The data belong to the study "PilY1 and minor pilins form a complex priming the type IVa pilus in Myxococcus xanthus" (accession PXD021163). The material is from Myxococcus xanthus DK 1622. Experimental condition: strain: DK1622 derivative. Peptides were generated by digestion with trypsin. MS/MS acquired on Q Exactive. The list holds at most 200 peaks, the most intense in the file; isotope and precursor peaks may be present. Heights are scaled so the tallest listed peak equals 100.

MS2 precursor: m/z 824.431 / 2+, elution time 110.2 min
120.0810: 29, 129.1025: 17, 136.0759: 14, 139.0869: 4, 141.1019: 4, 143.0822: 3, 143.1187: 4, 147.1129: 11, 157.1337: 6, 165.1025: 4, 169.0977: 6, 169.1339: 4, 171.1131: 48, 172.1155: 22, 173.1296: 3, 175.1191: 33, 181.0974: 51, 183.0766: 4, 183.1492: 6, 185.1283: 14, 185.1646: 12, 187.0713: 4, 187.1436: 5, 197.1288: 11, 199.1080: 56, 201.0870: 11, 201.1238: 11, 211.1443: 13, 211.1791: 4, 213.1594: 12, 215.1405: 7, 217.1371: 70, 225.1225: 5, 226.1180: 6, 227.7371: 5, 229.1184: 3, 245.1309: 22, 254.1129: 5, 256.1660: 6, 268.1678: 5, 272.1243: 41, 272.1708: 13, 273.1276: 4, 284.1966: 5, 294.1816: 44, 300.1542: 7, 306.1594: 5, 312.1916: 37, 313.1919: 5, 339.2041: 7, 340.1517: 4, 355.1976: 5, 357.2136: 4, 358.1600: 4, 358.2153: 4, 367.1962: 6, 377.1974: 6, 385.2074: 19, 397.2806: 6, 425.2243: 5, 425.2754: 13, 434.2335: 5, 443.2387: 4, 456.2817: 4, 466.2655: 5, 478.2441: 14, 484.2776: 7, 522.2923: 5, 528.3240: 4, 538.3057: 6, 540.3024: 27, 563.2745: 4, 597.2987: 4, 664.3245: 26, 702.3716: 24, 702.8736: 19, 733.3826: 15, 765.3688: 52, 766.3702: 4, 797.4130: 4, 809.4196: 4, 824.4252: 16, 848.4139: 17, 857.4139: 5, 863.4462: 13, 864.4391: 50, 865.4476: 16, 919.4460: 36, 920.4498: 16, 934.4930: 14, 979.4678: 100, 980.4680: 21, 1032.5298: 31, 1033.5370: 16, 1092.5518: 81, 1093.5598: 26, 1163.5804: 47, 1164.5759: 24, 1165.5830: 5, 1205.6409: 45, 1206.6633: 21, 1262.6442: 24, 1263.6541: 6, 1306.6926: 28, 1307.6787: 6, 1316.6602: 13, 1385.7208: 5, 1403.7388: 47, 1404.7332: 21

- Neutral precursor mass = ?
  A neutral mass of 1646.847 Da follows from (m/z − 1.00728) × 2.

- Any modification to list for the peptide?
  No, none.

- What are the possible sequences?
  MLPTLLDVTWTAMR
Match probability: 99%
Close rivals: nothing close

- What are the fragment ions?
  175.1191 y1, 306.1594 y2, 377.1974 y3, 478.2441 y4, 664.3245 y5, 765.3688 y6, 864.4391 y7, 979.4678 y8, 1092.5518 y9, 1205.6409 y10, 1306.6926 y11, 1403.7388 y12, 702.3716 y12^2, 245.1309 b2, 1385.7208 y12-H2O, 425.2243 b4-H2O, 538.3057 b5-H2O, 217.1371 a2, 294.1816 int LPT-H2O, 312.1916 int LPT, 425.2754 int LPTL, 540.3024 int PTLLD, 313.1919 int LPT isotope, 702.8736 y12^2 isotope, 766.3702 y6 isotope, 865.4476 y7 isotope, 980.4680 y8 isotope, 1093.5598 y9 isotope, 1404.7332 y12 isotope

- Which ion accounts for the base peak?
  m/z 979.4678: y8, the last 8 residues (DVTWTAMR), charge 1+.

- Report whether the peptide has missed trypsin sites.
  No.

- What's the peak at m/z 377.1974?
  Peak m/z 377.1974 -> y3: the last 3 residues (AMR), charge 1+.